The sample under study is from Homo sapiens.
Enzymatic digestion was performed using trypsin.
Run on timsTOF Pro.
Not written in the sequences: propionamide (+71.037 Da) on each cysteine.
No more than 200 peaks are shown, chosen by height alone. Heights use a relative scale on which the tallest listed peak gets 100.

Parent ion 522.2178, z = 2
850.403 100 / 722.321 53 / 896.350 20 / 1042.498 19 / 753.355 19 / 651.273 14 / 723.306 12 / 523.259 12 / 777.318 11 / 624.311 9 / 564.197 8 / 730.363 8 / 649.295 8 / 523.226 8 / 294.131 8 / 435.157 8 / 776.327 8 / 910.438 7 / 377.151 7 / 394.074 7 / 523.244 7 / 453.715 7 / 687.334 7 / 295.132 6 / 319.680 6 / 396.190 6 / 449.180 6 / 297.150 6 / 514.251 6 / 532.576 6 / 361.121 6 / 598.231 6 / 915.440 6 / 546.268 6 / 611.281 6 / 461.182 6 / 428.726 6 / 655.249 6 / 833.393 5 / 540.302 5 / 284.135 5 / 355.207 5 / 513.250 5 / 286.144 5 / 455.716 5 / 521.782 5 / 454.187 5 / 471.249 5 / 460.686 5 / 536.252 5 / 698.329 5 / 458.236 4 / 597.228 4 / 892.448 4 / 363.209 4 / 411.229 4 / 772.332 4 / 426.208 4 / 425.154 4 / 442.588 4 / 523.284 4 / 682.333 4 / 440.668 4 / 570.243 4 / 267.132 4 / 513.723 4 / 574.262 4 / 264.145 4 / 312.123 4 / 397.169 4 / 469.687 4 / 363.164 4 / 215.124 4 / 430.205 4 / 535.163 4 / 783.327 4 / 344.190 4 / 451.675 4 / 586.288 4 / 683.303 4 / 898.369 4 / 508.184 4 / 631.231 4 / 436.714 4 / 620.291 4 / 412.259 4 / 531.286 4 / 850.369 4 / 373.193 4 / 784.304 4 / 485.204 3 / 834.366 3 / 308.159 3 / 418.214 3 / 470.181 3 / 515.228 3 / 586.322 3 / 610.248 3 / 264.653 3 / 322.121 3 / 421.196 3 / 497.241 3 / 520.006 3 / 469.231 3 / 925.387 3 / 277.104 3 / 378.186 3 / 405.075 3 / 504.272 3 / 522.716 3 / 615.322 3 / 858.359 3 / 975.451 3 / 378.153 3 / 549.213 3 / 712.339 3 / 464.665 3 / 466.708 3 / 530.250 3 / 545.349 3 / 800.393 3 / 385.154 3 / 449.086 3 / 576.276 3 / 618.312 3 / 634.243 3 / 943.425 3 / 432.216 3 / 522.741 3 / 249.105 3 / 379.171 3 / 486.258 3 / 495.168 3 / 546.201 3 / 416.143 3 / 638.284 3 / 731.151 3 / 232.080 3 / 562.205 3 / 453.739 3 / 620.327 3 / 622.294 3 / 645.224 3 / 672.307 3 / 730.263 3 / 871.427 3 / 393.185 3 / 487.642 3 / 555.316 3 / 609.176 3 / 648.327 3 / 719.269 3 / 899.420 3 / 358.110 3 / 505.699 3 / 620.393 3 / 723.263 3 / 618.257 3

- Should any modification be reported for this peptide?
  Negative.

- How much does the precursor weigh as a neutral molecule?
  From (m/z − 1.00728) × 2 we get 1042.421 Da.

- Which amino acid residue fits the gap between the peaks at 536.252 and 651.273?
  Peak-to-peak difference 115.021; matches aspartate (D), residue mass 115.027.

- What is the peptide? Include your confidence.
  FCADCQSK
Confidence: 0.95

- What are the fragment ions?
  294.131 [a2], 322.121 [b2], 344.190 [y3-H2O], 508.184 [b4], 536.252 [y4], 634.243 [y5-NH3], 651.273 [y5], 722.321 [y6], 896.350 [y7]